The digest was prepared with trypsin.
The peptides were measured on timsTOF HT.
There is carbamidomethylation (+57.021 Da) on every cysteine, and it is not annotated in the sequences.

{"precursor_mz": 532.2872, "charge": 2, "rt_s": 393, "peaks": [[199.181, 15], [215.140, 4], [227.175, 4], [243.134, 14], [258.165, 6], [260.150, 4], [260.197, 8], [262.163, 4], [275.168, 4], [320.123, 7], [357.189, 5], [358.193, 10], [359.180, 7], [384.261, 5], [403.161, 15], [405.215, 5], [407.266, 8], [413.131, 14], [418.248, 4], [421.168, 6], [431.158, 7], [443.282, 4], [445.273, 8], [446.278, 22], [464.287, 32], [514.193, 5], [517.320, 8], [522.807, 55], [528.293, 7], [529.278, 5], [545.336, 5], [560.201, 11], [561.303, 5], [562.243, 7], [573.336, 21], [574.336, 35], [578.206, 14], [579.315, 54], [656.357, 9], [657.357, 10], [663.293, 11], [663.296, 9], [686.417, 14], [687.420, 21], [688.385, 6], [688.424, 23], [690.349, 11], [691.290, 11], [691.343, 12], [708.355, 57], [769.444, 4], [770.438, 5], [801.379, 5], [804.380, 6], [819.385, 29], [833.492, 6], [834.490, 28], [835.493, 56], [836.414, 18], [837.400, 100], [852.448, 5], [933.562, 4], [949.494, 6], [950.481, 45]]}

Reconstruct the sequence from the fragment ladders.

Precursor neutral mass is 1062.560 Da (m/z 532.2872, charge state 2+).

y series, read from the C-terminus, starting from water plus a proton (19.018):
y2 260.197: +241.179 = a gap consistent with K + L/I
y3 407.266: +147.069 = F
y4 464.287: +57.021 = G
y5 579.315: +115.028 = maybe D
y6 708.355: +129.040 = E
y7 837.400: +129.045 = E
y8 950.481: +113.081 = L/I
Beyond the last y ion, up to the whole peptide (MH+): 113.09 = L/I

b series (read from the N-terminus; start 1.007, a proton):
b2 227.175: +226.168 = maybe L/I + L/I
b? 804.380: +577.205 = a gap, not read here
From the final b ion to the whole peptide (MH+ minus water): 241.18 = a gap consistent with K + L/I

Result: LLEE<gap 115.028>GF<gap 241.179>, incomplete where a mass is shown. L is written for L/I.

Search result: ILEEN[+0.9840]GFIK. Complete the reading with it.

115.028: N[+0.9840], 115.027 by calculation
241.179: IK, 241.179 by calculation
The peptide's calculated mass is 1062.560 Da.

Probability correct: 99%
Identified fragments:
a2	199.181
b2	227.175
y2	260.197
int. N[+0.9840]GF	320.123
y3	407.266
y4-H2O	446.278
y4	464.287
y5	579.315
y6-H2O	690.349
y6	708.355
b7	804.380
y7-H2O	819.385
y7	837.400
y8	950.481